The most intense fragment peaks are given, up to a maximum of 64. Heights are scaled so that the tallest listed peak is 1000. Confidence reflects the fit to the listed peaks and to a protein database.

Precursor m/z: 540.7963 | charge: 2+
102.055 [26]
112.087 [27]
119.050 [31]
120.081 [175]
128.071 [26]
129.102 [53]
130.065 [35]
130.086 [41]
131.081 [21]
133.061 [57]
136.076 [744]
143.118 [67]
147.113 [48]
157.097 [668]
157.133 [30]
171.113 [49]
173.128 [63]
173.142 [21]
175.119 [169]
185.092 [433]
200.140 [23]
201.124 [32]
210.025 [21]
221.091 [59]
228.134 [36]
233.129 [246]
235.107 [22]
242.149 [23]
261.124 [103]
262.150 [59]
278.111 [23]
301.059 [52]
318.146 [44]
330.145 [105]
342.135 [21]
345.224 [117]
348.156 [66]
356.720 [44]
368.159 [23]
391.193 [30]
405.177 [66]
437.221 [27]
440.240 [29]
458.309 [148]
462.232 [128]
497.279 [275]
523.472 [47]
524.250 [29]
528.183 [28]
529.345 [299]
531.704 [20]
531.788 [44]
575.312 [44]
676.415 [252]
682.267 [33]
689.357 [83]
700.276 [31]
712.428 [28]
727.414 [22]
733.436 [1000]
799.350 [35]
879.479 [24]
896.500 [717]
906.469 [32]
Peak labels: 733.436 y7; 136.076 immonium Y; 896.500 y8; 157.097 a2; 185.092 b2; 529.345 y5; 497.279 y9²⁺; 676.415 y6; 233.129 internal-PY-CO; 120.081 immonium F; 175.119 y1; 458.309 y4; 345.224 y3; 330.145 b3-H2O; 261.124 internal-PY; 143.118 internal-LG-CO; 405.177 b4; 348.156 b3; 221.091 internal-YG; 171.113 internal-LG; 318.146 internal-PYG; 531.788 precursor-H2O²⁺; 906.469 b9; 440.240 y8-NH3²⁺; 112.087 immonium R-NH3; 879.479 y8-NH3; 368.159 internal-YGF; 242.149 internal-ALG
Candidate sequences:
- SPYGFALGIR (99%)
Modifications: none
Chemical formula: C51H77N13O13
Monoisotopic mass: 1079.5764 Da
Precursor error: +1.5 ppm
Explained intensity: 81%
Cleavages seen: 8 of 9
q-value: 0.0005
Source protein: Phenylacetic acid degradation protein paaN (C7S16_0023, A0AAW9D4Z8)
Location: 74-83
Organism: Burkholderia thailandensis
Precursor neutral mass: 1079.578 Da
Residues the ladder does not order: G8-I9

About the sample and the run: The study's record names Homo sapiens and Burkholderia thailandensis. The study applies BONCAT labelling (azidonorleucine incorporated through an engineered methionyl-tRNA synthetase, then biotin click chemistry and streptavidin enrichment) to Burkholderia thailandensis. It profiles the bacterial proteome during infection of A549 human lung epithelial cells and compares it with bacterial monoculture in LB. Input lysates and enriched eluates were analysed, with three biological replicates per condition for the quantitative comparison. Click reaction with biotin-alkyne and streptavidin enrichment; short SDS-PAGE lane cut into 10 bands, in-gel trypsin digestion; nanoLC C18 coupled to Q Exactive, data-dependent top-15, label-free spectral counting. Sample conditions: extract: total lysate (input); fraction: gel band 9. Enzyme used for proteolysis: trypsin. Instrument of acquisition: Q Exactive.